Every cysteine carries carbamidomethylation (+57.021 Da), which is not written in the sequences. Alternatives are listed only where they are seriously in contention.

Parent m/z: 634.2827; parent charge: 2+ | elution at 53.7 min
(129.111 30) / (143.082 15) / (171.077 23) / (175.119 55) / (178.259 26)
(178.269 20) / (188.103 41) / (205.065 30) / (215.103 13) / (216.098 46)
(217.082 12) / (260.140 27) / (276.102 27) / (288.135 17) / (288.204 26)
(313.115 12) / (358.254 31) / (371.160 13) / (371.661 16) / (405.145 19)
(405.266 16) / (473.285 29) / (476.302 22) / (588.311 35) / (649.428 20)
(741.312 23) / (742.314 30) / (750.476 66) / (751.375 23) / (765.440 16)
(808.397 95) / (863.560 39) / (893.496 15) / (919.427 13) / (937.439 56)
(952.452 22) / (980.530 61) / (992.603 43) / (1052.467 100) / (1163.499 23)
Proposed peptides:
#1 NTDQ(deam)GYDNALR: secure
Modifications: deamidation on Q4 | Monoisotopic mass: 1266.5477 Da | Share of listed intensity explained: 44% | Protein match: Probable oxidoreductase protein, aldo/keto reductase family (RHE_CH03966, Q2K375) | Species: Rhizobium etli | Measured neutral mass: 1266.551 Da | Stretches of unproven order: N1-T2, N8-A9
Peak annotations: 1052.467: y9 | 808.397: y7 | 937.439: y8 | 175.119: y1 | 216.098: b2 | 188.103: a2 | 588.311: y5 | 473.285: y4 | 288.204: y2 | 751.375: y6 | 919.427: y8-H2O | 217.082: TD internal | 313.115: b3-H2O

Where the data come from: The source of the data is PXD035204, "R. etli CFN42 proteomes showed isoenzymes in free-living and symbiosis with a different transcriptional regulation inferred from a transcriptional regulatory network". The specimen is from Rhizobium etli CFN 42. Cells lysed in urea/CHAPS, reduced, alkylated with IAA, ethanol-precipitated, lysines chemically acetylated, trypsin-digested, SDC removed; nano-LC-MS/MS on Orbitrap, MaxQuant label-free identification. Sample conditions: strain: CFN42; material: free-living cells; setting: free-living culture; time: 6 h growth; medium: minimal medium with ammonium chloride and succinate. Digest: trypsin. MS instrument: LTQ | fragmentation: HCD.